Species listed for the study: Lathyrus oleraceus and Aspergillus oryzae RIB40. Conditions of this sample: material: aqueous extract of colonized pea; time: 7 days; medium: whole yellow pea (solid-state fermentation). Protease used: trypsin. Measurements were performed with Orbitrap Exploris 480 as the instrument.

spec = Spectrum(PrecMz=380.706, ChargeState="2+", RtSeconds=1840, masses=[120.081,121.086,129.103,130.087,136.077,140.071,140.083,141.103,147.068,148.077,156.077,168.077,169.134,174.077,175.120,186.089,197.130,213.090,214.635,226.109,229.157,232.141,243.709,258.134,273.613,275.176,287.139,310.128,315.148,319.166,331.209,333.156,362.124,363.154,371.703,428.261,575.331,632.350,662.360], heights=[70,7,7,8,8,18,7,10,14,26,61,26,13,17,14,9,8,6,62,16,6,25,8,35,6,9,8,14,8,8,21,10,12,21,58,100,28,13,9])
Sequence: QGFPVGR [very likely]
Matched intensity: 59%
Bonds covered: 6 of 6
Protein: DNA, SC005 (AO090005000169, Q2UT40)
Location: 125-131
Precursor neutral mass: 759.397 Da
Order not shown by the fragments: none
Fragment assignments:
Imm-F	120.081
Imm-F M+1	121.086
b2-H2O+	168.077
PV-CO internal	169.134
y1+	175.120
b2+	186.089
PV internal	197.130
y4++	214.635
y2+	232.141
b3-H2O+	315.148
y3+	331.209
b3+	333.156
prec-H2O++	371.703
y4+	428.261
y5+	575.331
y6+	632.350